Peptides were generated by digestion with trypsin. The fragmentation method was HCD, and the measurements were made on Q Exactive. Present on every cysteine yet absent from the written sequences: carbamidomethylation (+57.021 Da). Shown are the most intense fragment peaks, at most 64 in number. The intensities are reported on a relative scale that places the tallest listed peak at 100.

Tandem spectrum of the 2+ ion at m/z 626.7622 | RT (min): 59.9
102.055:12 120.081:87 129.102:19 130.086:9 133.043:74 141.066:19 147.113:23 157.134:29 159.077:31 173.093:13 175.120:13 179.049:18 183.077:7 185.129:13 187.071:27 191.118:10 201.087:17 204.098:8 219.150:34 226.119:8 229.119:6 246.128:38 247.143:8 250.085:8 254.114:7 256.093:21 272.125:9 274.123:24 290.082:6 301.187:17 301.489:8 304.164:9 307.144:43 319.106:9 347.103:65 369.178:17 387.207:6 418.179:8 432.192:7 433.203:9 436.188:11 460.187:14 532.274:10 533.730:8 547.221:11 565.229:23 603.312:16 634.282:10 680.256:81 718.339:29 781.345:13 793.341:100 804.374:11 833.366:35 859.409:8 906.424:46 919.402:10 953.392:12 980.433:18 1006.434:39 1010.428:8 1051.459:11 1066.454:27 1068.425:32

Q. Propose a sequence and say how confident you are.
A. GECLIDEECK
Confidence: 99%

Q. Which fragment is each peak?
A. 793.341 = y(6), 680.256 = y(5), 133.043 = imm C(cam), 347.103 = b(3), 906.424 = y(7), 307.144 = y(2), 159.077 = a(2), 187.071 = b(2), 1066.454 = y(8), 565.229 = y(4), 147.113 = y(1), 129.102 = y(1)-H2O, 460.187 = b(4), 102.055 = imm E, 436.188 = y(3), 547.221 = y(4)-H2O, 319.106 = a(3), 130.086 = y(1)-NH3, 418.179 = y(3)-H2O, 533.730 = y(8)^2+, 432.192 = a(4), 387.207 = internal-CLI
Looks chimeric with: EAAFDDAVEER, charge 2, m/z 626.28; its peaks: 175.120 = y(1), 201.087 = b(2), 272.125 = b(3), 304.164 = y(2), 433.203 = y(3), 532.274 = y(4), 603.312 = y(5), 718.339 = y(6), 833.366 = y(7), 980.433 = y(8)